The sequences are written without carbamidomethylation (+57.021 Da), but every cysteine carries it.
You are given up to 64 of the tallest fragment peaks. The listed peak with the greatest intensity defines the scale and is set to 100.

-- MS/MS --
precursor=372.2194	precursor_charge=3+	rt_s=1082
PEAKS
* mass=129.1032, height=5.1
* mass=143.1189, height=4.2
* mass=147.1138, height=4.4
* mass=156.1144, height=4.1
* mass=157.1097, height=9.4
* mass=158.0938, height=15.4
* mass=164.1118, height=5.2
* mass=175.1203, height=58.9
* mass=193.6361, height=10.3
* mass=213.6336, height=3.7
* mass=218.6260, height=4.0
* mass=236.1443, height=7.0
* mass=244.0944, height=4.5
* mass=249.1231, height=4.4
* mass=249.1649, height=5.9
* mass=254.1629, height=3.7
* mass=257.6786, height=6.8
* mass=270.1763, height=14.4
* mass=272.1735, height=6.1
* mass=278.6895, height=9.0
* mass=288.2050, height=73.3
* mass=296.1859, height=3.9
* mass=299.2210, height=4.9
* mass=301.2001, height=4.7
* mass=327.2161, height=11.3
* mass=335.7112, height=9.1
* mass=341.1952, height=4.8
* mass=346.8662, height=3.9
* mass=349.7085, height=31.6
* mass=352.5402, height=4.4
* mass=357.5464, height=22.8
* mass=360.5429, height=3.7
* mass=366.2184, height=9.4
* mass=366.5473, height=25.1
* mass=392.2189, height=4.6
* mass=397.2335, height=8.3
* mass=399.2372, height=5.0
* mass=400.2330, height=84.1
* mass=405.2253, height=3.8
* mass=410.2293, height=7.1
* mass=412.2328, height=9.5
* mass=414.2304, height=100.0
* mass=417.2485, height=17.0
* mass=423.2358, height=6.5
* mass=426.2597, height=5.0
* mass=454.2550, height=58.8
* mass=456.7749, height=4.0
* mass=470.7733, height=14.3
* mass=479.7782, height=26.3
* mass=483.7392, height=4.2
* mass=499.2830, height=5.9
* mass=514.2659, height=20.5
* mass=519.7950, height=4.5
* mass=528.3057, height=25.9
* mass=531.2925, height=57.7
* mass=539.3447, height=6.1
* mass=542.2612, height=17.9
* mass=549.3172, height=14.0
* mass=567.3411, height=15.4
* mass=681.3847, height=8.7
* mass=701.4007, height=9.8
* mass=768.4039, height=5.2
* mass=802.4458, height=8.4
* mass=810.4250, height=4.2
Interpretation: RRTGINELR 99%
Modifications: none | Chemical formula: C45H83N19O14 | Calculated mass: 1113.6367 Da | Bonds covered: 8 of 8
Peaks accounted for: 157.1097 [b_2^2], 158.0938 [y_1-NH3], 175.1203 [y_1], 236.1443 [b_4^2], 244.0944 [int(NE)], 288.2050 [y_2], 296.1859 [b_2-NH3], 341.1952 [b_6-NH3^2], 349.7085 [b_6^2], 366.2184 [p-H2O^3], 366.5473 [p-NH3^3], 397.2335 [b_3-NH3], 399.2372 [y_3-H2O], 405.2253 [b_7-H2O^2], 414.2304 [b_7^2], 417.2485 [y_3], 454.2550 [b_4-NH3], 470.7733 [b_8^2], 479.7782 [y_8^2], 514.2659 [y_4-NH3], 531.2925 [y_4], 567.3411 [b_5-NH3], 681.3847 [b_6-NH3], 701.4007 [y_6], 802.4458 [y_7], 810.4250 [b_7-NH3]

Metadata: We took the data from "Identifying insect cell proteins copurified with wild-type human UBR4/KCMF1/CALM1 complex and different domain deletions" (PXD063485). The sample originates from Trichoplusia ni. Proteins were subjected to digestion with trypsin. These are HCD spectra acquired on Orbitrap Exploris 480.